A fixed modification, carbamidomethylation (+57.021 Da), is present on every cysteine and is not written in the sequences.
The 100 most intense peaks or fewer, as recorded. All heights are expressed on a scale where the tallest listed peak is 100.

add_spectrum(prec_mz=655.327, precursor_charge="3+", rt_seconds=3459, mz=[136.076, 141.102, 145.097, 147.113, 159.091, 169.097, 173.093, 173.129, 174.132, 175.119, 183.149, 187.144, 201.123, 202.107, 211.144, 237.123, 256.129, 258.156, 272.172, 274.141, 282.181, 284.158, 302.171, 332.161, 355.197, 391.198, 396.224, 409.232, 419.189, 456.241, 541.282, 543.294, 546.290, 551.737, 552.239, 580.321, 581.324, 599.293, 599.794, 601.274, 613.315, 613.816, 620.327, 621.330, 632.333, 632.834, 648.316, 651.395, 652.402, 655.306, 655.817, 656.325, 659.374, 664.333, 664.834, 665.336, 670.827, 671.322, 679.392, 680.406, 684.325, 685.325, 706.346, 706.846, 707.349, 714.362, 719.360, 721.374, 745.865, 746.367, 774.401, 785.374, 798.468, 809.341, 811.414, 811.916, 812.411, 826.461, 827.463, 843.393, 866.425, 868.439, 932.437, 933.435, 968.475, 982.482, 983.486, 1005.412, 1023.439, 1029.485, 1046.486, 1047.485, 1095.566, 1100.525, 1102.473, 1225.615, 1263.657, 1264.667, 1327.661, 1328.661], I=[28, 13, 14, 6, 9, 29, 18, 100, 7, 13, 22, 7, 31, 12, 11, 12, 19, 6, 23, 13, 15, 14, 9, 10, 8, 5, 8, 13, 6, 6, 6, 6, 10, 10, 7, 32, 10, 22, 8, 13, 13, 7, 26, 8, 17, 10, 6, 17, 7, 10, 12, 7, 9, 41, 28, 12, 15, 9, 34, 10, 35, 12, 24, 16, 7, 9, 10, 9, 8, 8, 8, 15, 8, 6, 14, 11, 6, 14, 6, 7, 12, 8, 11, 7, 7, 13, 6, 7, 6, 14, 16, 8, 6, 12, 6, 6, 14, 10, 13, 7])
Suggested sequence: SITATYPALNFTPHQM[Oxidation]R
Conf.: 0.99
Mods: oxidation on M16
Formula: C87H134N24O26S
Calculated monoisotopic mass: 1962.9622 Da
Explained intensity: 47%
Backbone bonds with an ion: 9 of 16
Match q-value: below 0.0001
Measured neutral mass: 1962.959 Da
Fragment annotation:
immonium Y: 136.076
a2: 173.129
a2 isotope: 174.132
y1: 175.119
b2: 201.123
internal TAT-H2O: 256.129
y2-CH4SO: 258.156
internal TAT: 274.141
b3-H2O: 284.158
b3: 302.171
internal YPA: 332.161
b4-H2O: 355.197
internal PALN: 396.224
b5-H2O: 456.241
internal PALNF: 543.294
y5-CH4SO: 620.327
y5-CH4SO isotope: 621.330
y11-CH4SO++: 632.333
y11-CH4SO++ isotope: 632.834
y11++: 664.333
y11++ isotope: 664.834
y11++ 2nd isotope: 665.336
y5: 684.325
y5 isotope: 685.325
y6-CH4SO: 721.374
y12++: 745.865
y12++ isotope: 746.367
y6: 785.374
y7-CH4SO: 868.439
y7: 932.437
y7 isotope: 933.435
y8-CH4SO: 982.482
y8-CH4SO isotope: 983.486
y8: 1046.486
y8 isotope: 1047.485
y9-CH4SO: 1095.566
y11-CH4SO: 1263.657
y11-CH4SO isotope: 1264.667
y11: 1327.661
y11 isotope: 1328.661
Further peaks fit a co-eluting peptide: IPAYFASVEGEK [z=2] - y1 147.113, b2 211.144, b3 282.181, y6 648.316, y7 719.360, y8 866.425, y9 1029.485, y10 1100.525

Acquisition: Sample from Ectocarpus siliculosus. Experimental condition: strain: Ec32; material: histones from isolated nuclei; extract: acid-extracted histones, SDS-PAGE gel band, protease digest. Proteins were proteolysed with trypsin. The instrument in this experiment was Q Exactive HF-X; ions were fragmented by HCD.